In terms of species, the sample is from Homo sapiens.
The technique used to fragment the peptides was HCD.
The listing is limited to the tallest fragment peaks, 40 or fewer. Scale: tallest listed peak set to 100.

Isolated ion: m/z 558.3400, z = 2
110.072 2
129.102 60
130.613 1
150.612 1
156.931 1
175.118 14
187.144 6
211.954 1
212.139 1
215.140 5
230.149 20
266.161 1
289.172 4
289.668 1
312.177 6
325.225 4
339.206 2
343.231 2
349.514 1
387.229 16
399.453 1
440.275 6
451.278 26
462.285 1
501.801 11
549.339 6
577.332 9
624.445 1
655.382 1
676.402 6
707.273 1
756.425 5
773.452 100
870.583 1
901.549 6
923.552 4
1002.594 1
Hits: {"ITKPVHKHR": "99%"}
PTMs: none
Formula: C50H86N18O11
Theoretical neutral mass: 1114.6723 Da
Error: -6.2 ppm
Share of listed intensity explained: 78%
Observed mass: 1114.665 Da
Assignments: 110.072 is imm(H), 175.118 is y1, 187.144 is a2, 212.139 is int TK-H2O, 215.140 is b2, 230.149 is int TK, 266.161 is int HK, 289.172 is y4 2+, 312.177 is y2, 325.225 is b3-H2O, 343.231 is b3, 387.229 is y6 2+, 440.275 is y3, 451.278 is y7 2+, 462.285 is b8-H2O 2+, 501.801 is y8 2+, 549.339 is parent-H2O 2+, 577.332 is y4, 676.402 is b6, 756.425 is y6-NH3, 773.452 is y6, 901.549 is y7, 923.552 is b8-H2O, 1002.594 is y8